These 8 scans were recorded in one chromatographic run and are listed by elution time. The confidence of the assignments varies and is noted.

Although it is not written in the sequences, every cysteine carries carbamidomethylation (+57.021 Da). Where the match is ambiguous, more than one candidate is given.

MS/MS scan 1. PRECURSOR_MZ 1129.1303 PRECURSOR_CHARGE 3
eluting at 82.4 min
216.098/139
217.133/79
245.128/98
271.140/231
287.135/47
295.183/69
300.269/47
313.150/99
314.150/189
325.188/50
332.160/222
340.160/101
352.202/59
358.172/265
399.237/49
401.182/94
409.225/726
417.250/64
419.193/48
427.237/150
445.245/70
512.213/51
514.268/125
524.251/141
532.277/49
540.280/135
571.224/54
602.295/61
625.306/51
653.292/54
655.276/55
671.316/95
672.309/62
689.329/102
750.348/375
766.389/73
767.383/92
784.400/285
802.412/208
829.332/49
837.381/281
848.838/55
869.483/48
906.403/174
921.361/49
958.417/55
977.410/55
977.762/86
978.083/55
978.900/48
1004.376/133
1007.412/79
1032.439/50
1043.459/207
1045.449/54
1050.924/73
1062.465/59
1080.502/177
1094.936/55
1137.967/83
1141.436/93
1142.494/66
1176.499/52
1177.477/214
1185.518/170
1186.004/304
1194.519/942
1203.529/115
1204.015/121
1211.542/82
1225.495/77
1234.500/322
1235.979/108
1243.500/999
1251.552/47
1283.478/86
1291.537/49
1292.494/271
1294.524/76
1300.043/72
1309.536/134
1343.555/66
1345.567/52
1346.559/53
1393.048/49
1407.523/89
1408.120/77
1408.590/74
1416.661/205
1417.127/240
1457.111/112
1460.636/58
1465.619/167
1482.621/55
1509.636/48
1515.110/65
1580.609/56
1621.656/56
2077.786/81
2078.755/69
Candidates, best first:
#1 AAQSPFSIPNSSSGPYGSQDS[Phospho]VHS[Phospho]SPEDGGGGR[Label:13C(6)] [0.85]
#2 AAQSPFSIPNSSSGPYGSQDS[Phospho]VHSS[Phospho]PEDGGGGR[Label:13C(6)] [0.10]
Elemental formula: C127[13C]6H201N41O59P2 | Calculated mass: 3384.3665 Da | Mass error: +0.8 ppm | Neutral mass: 3384.369 Da
Annotation, taking the likeliest candidate: 295.183 (y3); 352.202 (y4); 409.225 (y5); 524.251 (y6); 653.292 (y7); 750.348 (y8); 837.381 (y9); 419.193 (y9 2+); 1004.376 (y10); 1141.436 (y11); 571.224 (y11 2+); 1407.523 (y13); 1292.494 (y25 2+); 271.140 (b3); 358.172 (b4); 602.295 (b6); 689.329 (b7); 802.412 (b8); 906.403 (y10-H3PO4); 1043.459 (y11-H3PO4); 1309.536 (y13-H3PO4); 655.276 (y13-H3PO4 2+); 848.838 (y17-H3PO4 2+); 978.900 (y19-H3PO4 2+); 1007.412 (y20-H3PO4 2+); 1050.924 (y21-H3PO4 2+); 1137.967 (y23-H3PO4 2+); 1243.500 (y25-H3PO4 2+); 1283.478 (y25-H2O 2+); 1300.043 (y26-H3PO4 2+); 1343.555 (y27-H3PO4 2+); 1465.619 (y29-H3PO4 2+); 340.160 (b4-H2O); 671.316 (b7-H2O); 672.309 (b7-NH3); 784.400 (b8-H2O); 216.098 (internal QS); 217.133 (internal PF-CO); 245.128 (internal PF); 287.135 (internal AQS); 313.150 (internal QSP); 314.150 (internal SPF-H2O); 325.188 (internal IPN); 332.160 (internal SPF); 445.245 (internal PFSI)

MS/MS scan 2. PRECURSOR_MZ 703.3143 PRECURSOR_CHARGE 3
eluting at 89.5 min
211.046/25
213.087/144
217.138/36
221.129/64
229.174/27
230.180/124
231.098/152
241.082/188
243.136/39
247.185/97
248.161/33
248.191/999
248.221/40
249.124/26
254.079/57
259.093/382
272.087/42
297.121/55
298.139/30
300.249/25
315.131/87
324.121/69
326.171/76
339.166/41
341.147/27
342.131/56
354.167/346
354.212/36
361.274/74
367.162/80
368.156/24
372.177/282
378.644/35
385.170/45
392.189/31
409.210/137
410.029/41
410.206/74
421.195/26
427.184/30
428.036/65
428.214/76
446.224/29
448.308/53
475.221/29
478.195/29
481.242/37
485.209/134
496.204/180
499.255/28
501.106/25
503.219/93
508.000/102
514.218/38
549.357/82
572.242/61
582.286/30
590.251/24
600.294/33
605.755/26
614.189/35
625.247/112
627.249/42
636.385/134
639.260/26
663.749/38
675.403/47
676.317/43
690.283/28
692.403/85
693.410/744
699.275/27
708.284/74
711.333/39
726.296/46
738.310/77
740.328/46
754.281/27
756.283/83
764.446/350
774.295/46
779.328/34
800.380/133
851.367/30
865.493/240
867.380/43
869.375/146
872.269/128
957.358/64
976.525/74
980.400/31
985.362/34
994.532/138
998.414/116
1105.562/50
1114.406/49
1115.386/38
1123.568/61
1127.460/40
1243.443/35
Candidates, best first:
#1 EELMSS[Phospho]DLEETAGSTSIPK[Label:2H(4)] [0.90]
#2 EELMS[Phospho]SDLEETAGSTSIPK[Label:2H(4)] [0.05]
Elemental formula: C83H135[2H]4N20O39PS | Calculated mass: 2106.9218 Da | Mass error: -0.3 ppm | Neutral mass: 2106.921 Da
Annotation, taking the likeliest candidate: 248.191 (y2); 361.274 (y3); 448.308 (y4); 549.357 (y5); 636.385 (y6); 693.410 (y7); 764.446 (y8); 865.493 (y9); 994.532 (y10); 1123.568 (y11); 259.093 (b2); 372.177 (b3); 503.219 (b4); 590.251 (b5); 872.269 (b7); 985.362 (b8); 1114.406 (b9); 1243.443 (b10); 230.180 (y2-H2O); 675.403 (y7-H2O); 976.525 (y10-H2O); 1105.562 (y11-H2O); 241.082 (b2-H2O); 354.167 (b3-H2O); 485.209 (b4-H2O); 572.242 (b5-H2O); 774.295 (b7-H3PO4); 231.098 (a2); 475.221 (a4); 957.358 (a8); 243.136 (internal EL); 501.106 (internal MSS[Phospho]D)

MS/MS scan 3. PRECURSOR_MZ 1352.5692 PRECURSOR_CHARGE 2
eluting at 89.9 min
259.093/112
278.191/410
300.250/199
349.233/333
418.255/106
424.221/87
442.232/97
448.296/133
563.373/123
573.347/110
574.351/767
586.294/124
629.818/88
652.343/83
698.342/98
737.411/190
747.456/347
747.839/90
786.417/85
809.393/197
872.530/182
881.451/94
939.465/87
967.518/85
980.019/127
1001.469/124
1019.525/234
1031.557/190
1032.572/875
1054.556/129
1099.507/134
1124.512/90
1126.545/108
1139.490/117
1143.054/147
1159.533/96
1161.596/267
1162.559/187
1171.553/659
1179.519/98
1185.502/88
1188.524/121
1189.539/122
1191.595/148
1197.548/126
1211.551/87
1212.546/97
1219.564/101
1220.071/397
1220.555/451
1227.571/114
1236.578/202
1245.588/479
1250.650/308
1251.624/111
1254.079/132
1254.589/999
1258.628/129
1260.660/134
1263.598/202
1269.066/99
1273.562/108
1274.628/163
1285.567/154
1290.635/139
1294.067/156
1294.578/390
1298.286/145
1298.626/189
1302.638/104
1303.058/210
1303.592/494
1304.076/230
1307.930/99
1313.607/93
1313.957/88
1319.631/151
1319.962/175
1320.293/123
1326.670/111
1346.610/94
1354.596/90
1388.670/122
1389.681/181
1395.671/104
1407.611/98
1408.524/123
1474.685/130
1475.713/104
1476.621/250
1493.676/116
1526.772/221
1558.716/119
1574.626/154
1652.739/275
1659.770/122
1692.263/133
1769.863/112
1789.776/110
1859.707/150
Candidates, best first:
#1 S[Phospho]PGS[Phospho]GSQSSGWHEVEPGMPSPTTLK[Label:2H(4)] [0.35]
#2 S[Phospho]PGSGS[Phospho]QSSGWHEVEPGMPSPTTLK[Label:2H(4)] [0.30]
#3 S[Phospho]PGSGSQS[Phospho]SGWHEVEPGMPSPTTLK[Label:2H(4)] [0.15]
#4 S[Phospho]PGSGSQSS[Phospho]GWHEVEPGMPSPTTLK[Label:2H(4)] [0.10]
Neutral mass: 2703.124 Da
Annotation, taking the likeliest candidate: 563.373 (y5); 747.456 (y7); 1032.572 (y10); 1161.596 (y11); 1260.660 (y12); 1526.772 (y14); 1769.863 (y16); 1220.555 (y23 2+); 1269.066 (y24 2+); 1099.507 (y21-H2O 2+); 1143.054 (y22-H3PO4 2+); 1171.553 (y23-H3PO4 2+); 1211.551 (y23-H2O 2+); 1220.071 (y24-H3PO4 2+); 1859.707 (b18-H3PO4); 1303.592 (p-H3PO4 2+)

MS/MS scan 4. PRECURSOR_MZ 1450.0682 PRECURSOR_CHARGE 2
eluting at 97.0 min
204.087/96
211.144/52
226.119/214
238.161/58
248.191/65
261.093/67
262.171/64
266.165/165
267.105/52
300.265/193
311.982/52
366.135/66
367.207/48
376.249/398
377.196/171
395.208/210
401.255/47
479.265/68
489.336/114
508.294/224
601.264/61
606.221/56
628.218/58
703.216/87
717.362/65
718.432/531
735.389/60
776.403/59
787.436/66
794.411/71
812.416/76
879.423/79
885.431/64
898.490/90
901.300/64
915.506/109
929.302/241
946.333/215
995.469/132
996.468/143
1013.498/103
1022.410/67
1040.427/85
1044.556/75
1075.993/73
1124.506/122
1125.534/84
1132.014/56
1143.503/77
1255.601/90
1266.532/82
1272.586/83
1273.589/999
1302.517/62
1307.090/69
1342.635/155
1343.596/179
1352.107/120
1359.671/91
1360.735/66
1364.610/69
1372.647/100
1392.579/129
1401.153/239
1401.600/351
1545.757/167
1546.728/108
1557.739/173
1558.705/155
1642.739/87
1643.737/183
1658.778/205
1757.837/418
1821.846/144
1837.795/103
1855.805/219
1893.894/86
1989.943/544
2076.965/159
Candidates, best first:
#1 GFNGCDS[Phospho]PEPDGEDSLEQS[Phospho]PLLEDK[Label:2H(4)] [0.99]
Elemental formula: C113H169[2H]4N29O54P2S | Calculated mass: 2898.1130 Da | Mass error: +3.1 ppm | Neutral mass: 2898.122 Da
Annotation: 266.165 (y2); 395.208 (y3); 508.294 (y4); 718.432 (y6); 885.431 (y7); 1013.498 (y8); 1255.601 (y10); 1342.635 (y11); 1643.737 (y14); 1855.805 (y16); 377.196 (y3-H2O); 787.436 (y7-H3PO4); 915.506 (y8-H3PO4); 995.469 (y8-H2O); 996.468 (y8-NH3); 1044.556 (y9-H3PO4); 1124.506 (y9-H2O); 1359.671 (y12-H3PO4); 1545.757 (y14-H3PO4); 1757.837 (y16-H3PO4); 1837.795 (y16-H2O); 879.423 (y16-H3PO4 2+); 946.333 (b9-H3PO4)

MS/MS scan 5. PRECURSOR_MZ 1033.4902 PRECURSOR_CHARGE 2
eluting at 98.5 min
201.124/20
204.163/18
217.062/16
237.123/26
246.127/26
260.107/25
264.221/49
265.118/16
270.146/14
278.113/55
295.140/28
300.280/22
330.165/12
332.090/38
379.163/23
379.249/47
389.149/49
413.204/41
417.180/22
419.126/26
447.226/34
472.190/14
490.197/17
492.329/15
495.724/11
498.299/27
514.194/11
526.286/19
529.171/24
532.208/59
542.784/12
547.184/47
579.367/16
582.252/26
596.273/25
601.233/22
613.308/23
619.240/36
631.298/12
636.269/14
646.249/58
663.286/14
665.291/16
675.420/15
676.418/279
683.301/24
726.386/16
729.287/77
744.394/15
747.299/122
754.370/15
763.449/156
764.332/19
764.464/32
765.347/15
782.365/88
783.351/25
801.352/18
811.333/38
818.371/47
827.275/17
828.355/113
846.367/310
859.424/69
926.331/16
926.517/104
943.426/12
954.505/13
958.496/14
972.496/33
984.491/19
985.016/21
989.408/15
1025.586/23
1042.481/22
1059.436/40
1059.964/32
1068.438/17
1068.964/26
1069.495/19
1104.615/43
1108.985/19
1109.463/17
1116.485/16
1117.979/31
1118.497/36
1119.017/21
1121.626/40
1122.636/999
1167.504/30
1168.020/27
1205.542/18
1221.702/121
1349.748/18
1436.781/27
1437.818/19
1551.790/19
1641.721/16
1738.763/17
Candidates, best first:
#1 SLS[Phospho]M[Oxidation]DSQVPVYSPSIDLK[Label:2H(4)] [0.80]
#2 S[Phospho]LSM[Oxidation]DSQVPVYSPSIDLK[Label:2H(4)] [0.15]
Neutral mass: 2064.966 Da
Annotation, taking the likeliest candidate: 264.221 (y2); 379.249 (y3); 492.329 (y4); 579.367 (y5); 676.418 (y6); 763.449 (y7); 926.517 (y8); 1025.586 (y9); 1122.636 (y10); 1221.702 (y11); 1349.748 (y12); 1436.781 (y13); 1551.790 (y14); 201.124 (b2); 1104.615 (y10-H2O); 270.146 (b3-H3PO4); 417.180 (b4-H3PO4); 532.208 (b5-H3PO4); 619.240 (b6-H3PO4); 747.299 (b7-H3PO4); 827.275 (b7-H2O); 846.367 (b8-H3PO4); 926.331 (b8-H2O); 943.426 (b9-H3PO4); 1042.481 (b10-H3PO4); 1205.542 (b11-H3PO4); 1738.763 (b16-CH4SO); 984.491 (p-H3PO4 2+); 413.204 (internal PSID); 447.226 (internal PVYS); 526.286 (internal PSIDL)

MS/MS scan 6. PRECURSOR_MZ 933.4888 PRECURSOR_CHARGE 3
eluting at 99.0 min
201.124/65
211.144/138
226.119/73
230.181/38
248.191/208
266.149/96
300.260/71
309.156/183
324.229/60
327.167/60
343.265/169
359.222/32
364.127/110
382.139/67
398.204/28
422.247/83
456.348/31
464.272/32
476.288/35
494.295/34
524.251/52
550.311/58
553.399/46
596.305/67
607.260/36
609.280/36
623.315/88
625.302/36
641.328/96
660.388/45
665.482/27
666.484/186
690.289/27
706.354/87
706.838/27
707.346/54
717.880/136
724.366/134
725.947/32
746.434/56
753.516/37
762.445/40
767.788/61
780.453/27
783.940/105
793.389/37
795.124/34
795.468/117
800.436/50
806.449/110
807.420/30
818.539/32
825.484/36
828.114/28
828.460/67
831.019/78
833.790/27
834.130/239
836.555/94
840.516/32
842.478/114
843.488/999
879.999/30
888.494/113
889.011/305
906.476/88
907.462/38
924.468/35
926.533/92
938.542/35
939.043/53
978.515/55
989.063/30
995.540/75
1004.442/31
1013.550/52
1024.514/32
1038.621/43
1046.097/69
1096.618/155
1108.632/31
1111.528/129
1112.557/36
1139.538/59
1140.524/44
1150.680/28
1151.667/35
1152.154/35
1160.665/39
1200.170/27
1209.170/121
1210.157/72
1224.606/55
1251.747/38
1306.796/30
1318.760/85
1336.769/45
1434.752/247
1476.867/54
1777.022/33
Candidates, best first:
#1 IST[Phospho]PQTNTVPIK[Label:2H(4)]PLIST[Phospho]PPVSSQPK[Label:2H(4)] [0.90]
#2 IS[Phospho]TPQTNTVPIK[Label:2H(4)]PLIST[Phospho]PPVSSQPK[Label:2H(4)] [0.05]
Elemental formula: C118H194[2H]8N30O43P2 | Calculated mass: 2797.4519 Da | Mass error: -2.6 ppm | Neutral mass: 2797.445 Da
Annotation, taking the likeliest candidate: 248.191 (y2); 550.311 (y5); 746.434 (y7); 843.488 (y8); 422.247 (y8 2+); 1024.514 (y9); 1111.528 (y10); 1224.606 (y11); 1434.752 (y13); 717.880 (y13 2+); 783.940 (y14 2+); 1777.022 (y16); 889.011 (y16 2+); 938.542 (y17 2+); 989.063 (y18 2+); 1046.097 (y19 2+); 1096.618 (y20 2+); 1209.170 (y22 2+); 806.449 (y22 3+); 201.124 (b2); 382.139 (b3); 607.260 (b5); 230.181 (y2-H2O); 359.222 (y3-NH3); 825.484 (y8-H2O); 926.533 (y9-H3PO4); 1013.550 (y10-H3PO4); 1336.769 (y13-H3PO4); 879.999 (y16-H2O 2+); 1200.170 (y22-H2O 2+); 364.127 (b3-H2O); 690.289 (b6-H2O); 724.366 (b7-H3PO4); 924.468 (b9-H3PO4); 1004.442 (b9-H2O); 1476.867 (b14-H3PO4); 795.468 (b15-H3PO4 2+); 211.144 (internal PI); 226.119 (internal PQ); 309.156 (internal PQT-H2O); 324.229 (internal PLI); 327.167 (internal PQT); 343.265 (internal PIK[Label:2H(4)]); 456.348 (internal IK[Label:2H(4)]PL); 553.399 (internal PIK[Label:2H(4)]PL); 596.305 (internal PPVSSQ); 641.328 (internal PQTNTV); 666.484 (internal PIK[Label:2H(4)]PLI); 939.043 (y17 2+ 13C)

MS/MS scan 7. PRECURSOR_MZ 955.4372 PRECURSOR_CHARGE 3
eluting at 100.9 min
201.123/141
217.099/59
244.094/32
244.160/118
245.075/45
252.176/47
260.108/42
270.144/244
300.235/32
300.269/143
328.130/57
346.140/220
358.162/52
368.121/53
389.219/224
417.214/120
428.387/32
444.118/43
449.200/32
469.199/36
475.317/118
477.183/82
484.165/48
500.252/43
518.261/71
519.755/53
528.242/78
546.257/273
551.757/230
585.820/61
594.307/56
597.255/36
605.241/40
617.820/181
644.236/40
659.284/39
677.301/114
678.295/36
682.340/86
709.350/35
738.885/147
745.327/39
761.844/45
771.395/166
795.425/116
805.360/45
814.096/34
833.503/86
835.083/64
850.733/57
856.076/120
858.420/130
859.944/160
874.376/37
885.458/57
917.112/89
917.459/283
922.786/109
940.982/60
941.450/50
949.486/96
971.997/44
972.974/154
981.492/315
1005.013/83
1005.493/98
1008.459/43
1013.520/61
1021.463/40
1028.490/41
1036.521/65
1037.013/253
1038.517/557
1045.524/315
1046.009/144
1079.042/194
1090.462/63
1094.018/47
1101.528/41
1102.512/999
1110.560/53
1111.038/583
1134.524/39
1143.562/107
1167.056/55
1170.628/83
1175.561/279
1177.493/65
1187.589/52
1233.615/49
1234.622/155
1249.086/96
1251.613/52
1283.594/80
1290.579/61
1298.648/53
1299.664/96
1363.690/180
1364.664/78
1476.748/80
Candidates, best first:
#1 SLS[Phospho]FEMQQDELIEK[Label:2H(4)]PM[Oxidation]SPMQYAR[Label:13C(6)] [0.95]
Elemental formula: C113[13C]6H185[2H]4N30O43PS3 | Calculated mass: 2863.2877 Da | Mass error: +0.7 ppm | Neutral mass: 2863.290 Da
Annotation: 252.176 (y2); 771.395 (y6); 858.420 (y7); 1102.512 (y9); 551.757 (y9 2+); 1234.622 (y10); 617.820 (y10 2+); 1363.690 (y11); 682.340 (y11 2+); 1476.748 (y12); 738.885 (y12 2+); 795.425 (y13 2+); 859.944 (y14 2+); 917.459 (y15 2+); 981.492 (y16 2+); 1045.524 (y17 2+); 1111.038 (y18 2+); 1175.561 (y19 2+); 1249.086 (y20 2+); 201.123 (b2); 368.121 (b3); 644.236 (b5); 1038.517 (y9-CH4SO); 1170.628 (y10-CH4SO); 585.820 (y10-CH4SO 2+); 885.458 (y15-CH4SO 2+); 949.486 (y16-CH4SO 2+); 972.974 (y16-NH3 2+); 1013.520 (y17-CH4SO 2+); 1036.521 (y17-H2O 2+); 1037.013 (y17-NH3 2+); 1079.042 (y18-CH4SO 2+); 1143.562 (y19-CH4SO 2+); 1167.056 (y19-NH3 2+); 1283.594 (y21-H3PO4 2+); 270.144 (b3-H3PO4); 417.214 (b4-H3PO4); 546.257 (b5-H3PO4); 677.301 (b6-H3PO4); 805.360 (b7-H3PO4); 1177.493 (b10-H3PO4); 1290.579 (b11-H3PO4); 922.786 (p-H3PO4 3+); 244.094 (internal QD); 245.075 (internal DE); 260.108 (internal MQ); 358.162 (internal DEL); 444.118 (internal S[Phospho]FE)

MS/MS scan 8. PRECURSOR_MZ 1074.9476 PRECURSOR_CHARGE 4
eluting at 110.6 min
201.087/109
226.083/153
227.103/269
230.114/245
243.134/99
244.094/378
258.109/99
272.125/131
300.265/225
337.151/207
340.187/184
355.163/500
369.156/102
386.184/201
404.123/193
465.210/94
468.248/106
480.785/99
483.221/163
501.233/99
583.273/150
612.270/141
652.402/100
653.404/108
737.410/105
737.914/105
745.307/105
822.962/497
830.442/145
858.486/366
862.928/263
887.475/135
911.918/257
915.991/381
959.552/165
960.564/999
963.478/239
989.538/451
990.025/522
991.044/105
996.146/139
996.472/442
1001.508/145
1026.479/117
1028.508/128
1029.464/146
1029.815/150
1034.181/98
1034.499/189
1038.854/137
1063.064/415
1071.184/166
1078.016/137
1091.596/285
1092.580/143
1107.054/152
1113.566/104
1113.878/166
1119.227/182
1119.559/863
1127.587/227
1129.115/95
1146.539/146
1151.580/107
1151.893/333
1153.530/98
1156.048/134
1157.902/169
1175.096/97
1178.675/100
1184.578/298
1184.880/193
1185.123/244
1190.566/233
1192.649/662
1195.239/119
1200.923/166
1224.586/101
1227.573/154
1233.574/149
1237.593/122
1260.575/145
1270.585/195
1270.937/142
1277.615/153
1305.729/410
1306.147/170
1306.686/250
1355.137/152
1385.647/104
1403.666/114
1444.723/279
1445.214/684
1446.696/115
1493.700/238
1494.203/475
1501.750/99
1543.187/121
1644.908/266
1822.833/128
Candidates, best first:
#1 DQCCS[Phospho]GK[Label:2H(4)]GDM[Oxidation]SDEDDENEFFDAPEIITMPENLGHK[Label:2H(4)]R[Label:13C(6)] [0.60]
#2 DQCCSGK[Label:2H(4)]GDM[Oxidation]S[Phospho]DEDDENEFFDAPEIITMPENLGHK[Label:2H(4)]R[Label:13C(6)] [0.25]
Neutral mass: 4295.761 Da
Annotation, taking the likeliest candidate: 960.564 (y8); 480.785 (y8 2+); 1091.596 (y9); 1192.649 (y10); 1305.729 (y11); 1644.908 (y14); 822.962 (y14 2+); 858.486 (y15 2+); 915.991 (y16 2+); 989.538 (y17 2+); 1063.064 (y18 2+); 1127.587 (y19 2+); 244.094 (b2); 404.123 (b3); 1355.137 (y23-H2O 2+); 226.083 (b2-H2O); 340.187 (internal PEI)

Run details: Species: Homo sapiens. The sample: strain: Jurkat (CD22BBz CAR clone) co-incubated with NALM6; material: cells; time: 15 min co-incubation; extract: phosphopeptides (TiO2 and Fe-NTA enrichment); fraction: high pH fraction 5. The proteins underwent trypsin digestion. The mass spectrometer used was Q Exactive HF-X, with HCD as the fragmentation method.